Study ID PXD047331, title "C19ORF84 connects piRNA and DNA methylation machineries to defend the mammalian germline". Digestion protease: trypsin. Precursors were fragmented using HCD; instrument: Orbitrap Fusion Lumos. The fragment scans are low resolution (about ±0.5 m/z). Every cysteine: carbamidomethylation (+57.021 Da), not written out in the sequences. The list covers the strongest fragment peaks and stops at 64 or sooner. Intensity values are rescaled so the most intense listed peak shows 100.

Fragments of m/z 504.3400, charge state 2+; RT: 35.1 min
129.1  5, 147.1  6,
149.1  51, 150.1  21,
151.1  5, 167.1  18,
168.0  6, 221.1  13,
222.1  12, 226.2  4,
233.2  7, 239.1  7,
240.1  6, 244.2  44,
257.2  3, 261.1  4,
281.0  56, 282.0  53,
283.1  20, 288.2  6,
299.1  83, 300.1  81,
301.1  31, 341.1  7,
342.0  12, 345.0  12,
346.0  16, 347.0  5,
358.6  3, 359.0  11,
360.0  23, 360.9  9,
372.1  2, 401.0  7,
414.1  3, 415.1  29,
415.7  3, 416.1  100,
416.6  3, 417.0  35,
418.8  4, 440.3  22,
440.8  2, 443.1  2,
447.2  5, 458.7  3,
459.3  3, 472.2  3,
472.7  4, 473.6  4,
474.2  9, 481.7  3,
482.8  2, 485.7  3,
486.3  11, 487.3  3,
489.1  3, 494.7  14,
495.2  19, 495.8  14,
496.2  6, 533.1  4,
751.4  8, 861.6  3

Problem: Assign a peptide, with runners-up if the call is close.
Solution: KKHVVAVVK - 0.85

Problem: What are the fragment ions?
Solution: 416.1 [y4], 440.3 [y8++], 495.2 [precursor-H2O++], 751.4 [y7], 239.1 [b2-H2O], 147.1 [y1], 129.1 [y1-H2O], 257.2 [b2], 861.6 [b8]